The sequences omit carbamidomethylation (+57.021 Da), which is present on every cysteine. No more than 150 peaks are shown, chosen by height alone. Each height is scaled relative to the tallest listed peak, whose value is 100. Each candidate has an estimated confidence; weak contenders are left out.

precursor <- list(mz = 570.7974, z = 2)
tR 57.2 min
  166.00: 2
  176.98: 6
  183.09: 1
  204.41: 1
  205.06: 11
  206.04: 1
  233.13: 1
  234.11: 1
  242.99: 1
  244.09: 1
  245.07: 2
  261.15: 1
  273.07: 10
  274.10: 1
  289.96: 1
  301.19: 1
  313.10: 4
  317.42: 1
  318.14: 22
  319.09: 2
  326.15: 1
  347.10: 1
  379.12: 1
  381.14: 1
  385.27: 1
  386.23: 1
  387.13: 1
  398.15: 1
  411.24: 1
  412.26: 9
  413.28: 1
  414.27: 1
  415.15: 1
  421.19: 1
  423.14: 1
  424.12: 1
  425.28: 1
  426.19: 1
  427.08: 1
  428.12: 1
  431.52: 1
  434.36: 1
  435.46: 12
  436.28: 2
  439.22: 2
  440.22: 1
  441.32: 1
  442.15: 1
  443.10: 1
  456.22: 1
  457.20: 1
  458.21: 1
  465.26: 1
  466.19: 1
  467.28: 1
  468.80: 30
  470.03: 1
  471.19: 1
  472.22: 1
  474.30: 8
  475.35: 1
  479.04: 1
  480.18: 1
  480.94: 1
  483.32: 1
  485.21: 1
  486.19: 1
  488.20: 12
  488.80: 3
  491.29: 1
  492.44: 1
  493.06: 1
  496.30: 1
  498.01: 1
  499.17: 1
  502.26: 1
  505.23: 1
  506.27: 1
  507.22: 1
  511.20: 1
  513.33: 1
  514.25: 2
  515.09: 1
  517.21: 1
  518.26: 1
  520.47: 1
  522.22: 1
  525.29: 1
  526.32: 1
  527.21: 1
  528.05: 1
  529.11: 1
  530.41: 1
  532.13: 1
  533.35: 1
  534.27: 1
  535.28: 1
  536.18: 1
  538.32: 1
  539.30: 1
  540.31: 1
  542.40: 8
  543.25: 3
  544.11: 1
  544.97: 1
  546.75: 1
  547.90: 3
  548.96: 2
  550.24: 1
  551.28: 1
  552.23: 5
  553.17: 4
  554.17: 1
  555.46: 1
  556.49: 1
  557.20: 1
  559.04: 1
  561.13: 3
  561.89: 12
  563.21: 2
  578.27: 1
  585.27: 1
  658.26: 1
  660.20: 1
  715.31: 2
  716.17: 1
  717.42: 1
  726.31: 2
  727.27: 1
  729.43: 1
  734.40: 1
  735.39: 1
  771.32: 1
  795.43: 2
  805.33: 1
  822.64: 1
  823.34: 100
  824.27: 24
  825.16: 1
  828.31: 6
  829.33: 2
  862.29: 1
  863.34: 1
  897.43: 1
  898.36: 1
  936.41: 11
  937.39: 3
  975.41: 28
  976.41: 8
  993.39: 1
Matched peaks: 166.00 [y1]; 313.10 [y2]; 823.34 [y6]; 412.26 [y6^2+]; 936.41 [y7]; 468.80 [y7^2+]; 542.40 [y8^2+]; 205.06 [b2]; 318.14 [b3]; 715.31 [b6]; 828.31 [b7]; 975.41 [b8]; 488.20 [b8^2+]; 176.98 [a2]; 561.89 [parent-18^2+]; 716.17 [b6 iso1]; 824.27 [y6 iso1]; 829.33 [b7 iso1]; 937.39 [y7 iso1]; 976.41 [b8 iso1]
ID: GFLPYHIFF
Match probability: 0.99
Elemental formula: C61H77N11O11 | Precursor error: -0.1 ppm | Intensity explained: 69% | Backbone bonds with an ion: 6 of 8 | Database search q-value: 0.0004 | Peptide ends: one end was not made by the enzyme

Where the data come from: Conditions of this sample: run type: standard; material: synthetic tryptic peptide pool. Fragmentation by CID; spectra measured on Orbitrap Fusion ETD. Expect fragment mass errors of up to 0.5 m/z. Sample: chemically synthesised peptides.